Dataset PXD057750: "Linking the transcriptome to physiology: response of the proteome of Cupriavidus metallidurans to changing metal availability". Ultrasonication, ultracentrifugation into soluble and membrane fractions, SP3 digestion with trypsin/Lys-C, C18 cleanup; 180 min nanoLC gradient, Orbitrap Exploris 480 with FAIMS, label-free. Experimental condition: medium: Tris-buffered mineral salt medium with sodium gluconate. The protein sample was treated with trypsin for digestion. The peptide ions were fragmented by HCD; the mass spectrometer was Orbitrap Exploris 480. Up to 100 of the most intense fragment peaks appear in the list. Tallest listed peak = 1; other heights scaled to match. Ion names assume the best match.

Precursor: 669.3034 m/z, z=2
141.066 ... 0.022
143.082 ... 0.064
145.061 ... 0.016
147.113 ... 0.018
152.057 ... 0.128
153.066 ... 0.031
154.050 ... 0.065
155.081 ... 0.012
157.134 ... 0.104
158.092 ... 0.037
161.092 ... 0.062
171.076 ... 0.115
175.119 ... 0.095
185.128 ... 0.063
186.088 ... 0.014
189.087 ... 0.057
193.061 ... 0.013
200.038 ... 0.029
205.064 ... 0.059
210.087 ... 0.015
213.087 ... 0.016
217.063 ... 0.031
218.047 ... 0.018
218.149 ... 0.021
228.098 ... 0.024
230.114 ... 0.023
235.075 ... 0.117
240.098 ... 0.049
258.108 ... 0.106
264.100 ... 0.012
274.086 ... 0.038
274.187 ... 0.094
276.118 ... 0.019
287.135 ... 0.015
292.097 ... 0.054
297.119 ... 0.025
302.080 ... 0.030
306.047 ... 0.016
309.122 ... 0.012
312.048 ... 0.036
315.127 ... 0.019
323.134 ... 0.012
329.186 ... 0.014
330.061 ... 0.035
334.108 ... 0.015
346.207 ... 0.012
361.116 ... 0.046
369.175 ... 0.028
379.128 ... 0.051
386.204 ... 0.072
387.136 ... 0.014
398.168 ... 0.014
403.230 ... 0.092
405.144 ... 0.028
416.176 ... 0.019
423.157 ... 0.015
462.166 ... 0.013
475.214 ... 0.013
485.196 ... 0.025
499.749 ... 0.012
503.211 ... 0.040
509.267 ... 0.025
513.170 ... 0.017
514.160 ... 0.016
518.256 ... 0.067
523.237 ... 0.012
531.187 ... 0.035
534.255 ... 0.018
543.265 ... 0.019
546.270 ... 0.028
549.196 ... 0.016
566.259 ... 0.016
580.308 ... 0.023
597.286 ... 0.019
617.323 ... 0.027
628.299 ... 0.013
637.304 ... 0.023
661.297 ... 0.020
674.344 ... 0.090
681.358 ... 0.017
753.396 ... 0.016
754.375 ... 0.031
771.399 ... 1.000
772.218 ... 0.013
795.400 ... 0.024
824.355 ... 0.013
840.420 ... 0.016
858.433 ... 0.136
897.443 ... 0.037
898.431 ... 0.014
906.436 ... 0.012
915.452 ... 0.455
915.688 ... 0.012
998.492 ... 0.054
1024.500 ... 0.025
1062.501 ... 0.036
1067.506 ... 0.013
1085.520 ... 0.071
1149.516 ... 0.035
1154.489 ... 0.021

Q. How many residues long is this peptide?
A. Residues: 13.

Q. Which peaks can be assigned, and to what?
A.
145.06 → internal GS
155.08 → internal PG
158.09 → y1-NH3
161.09 → a2
171.08 → b2-H2O
175.12 → y1
189.09 → b2
205.06 → internal M[Oxidation]G
217.06 → internal SM[Oxidation]-H2O
235.08 → internal SM[Oxidation]
258.11 → b3-H2O
274.09 → internal SM[Oxidation]G-H2O
274.19 → y2
276.12 → b3
292.10 → internal SM[Oxidation]G
369.18 → internal PGVD
379.13 → internal SM[Oxidation]GS
386.20 → y7²⁺
403.23 → y3
405.14 → b4-H2O
416.18 → b5-CH4SO
423.16 → b4
462.17 → b5-H2O
503.21 → b6-CH4SO
518.26 → y4
523.24 → y10-NH3²⁺
549.20 → b6-H2O
566.26 → y11-H2O²⁺
597.29 → internal PGVDEV
617.32 → y5
637.30 → parent-CH4SO²⁺
674.34 → y6
753.40 → y7-H2O
754.38 → y7-NH3
771.40 → y7
840.42 → y8-H2O
858.43 → y8
897.44 → y9-H2O
898.43 → y9-NH3
915.45 → y9
998.49 → y10-CH4SO
1085.52 → y11-CH4SO
1149.52 → y11

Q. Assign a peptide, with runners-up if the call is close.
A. STSM[Oxidation]GSPGVDEVR
Confidence: 0.99

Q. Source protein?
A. Acyl dehydratase with a MaoC-like domain (Rmet_0946, Q1LPU4), residues 77 to 89.

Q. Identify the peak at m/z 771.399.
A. Ion: y7. m/z: 771.399. Corresponds to the last 7 residues (PGVDEVR), charge 1+.

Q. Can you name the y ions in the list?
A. y1, y2, y3, y4, y5, y6, y7, y8, y9 and y11.